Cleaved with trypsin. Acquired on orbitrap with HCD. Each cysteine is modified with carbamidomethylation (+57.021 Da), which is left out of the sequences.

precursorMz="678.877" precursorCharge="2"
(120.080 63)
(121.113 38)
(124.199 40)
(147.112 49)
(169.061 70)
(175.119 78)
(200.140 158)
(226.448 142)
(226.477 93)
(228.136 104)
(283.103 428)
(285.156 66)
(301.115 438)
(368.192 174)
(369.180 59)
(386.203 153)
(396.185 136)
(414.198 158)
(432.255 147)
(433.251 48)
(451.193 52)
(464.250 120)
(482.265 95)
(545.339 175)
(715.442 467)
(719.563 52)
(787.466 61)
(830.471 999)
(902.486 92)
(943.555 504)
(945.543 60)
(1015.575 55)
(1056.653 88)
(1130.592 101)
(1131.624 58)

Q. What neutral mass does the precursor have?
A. Result 1355.739 Da; calc: (m/z − 1.00728) × 2.

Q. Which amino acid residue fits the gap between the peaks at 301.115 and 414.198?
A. The separation is 113.083, consistent with leucine or isoleucine (L/I) at residue mass 113.084.

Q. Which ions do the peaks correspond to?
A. 175.119 -> y1; 432.255 -> y4; 545.339 -> y5; 715.442 -> y7; 830.471 -> y8; 943.555 -> y9; 1056.653 -> y10; 301.115 -> b3; 414.198 -> b4; 169.061 -> b2-18; 283.103 -> b3-18; 396.185 -> b4-18; 386.203 -> a4; 200.140 -> int(NL-28); 228.136 -> int(NL); 285.156 -> int(GNL)

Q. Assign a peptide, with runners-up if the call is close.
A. EGNLIDGLISAVR, 0.99

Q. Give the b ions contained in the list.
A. b3 and b4.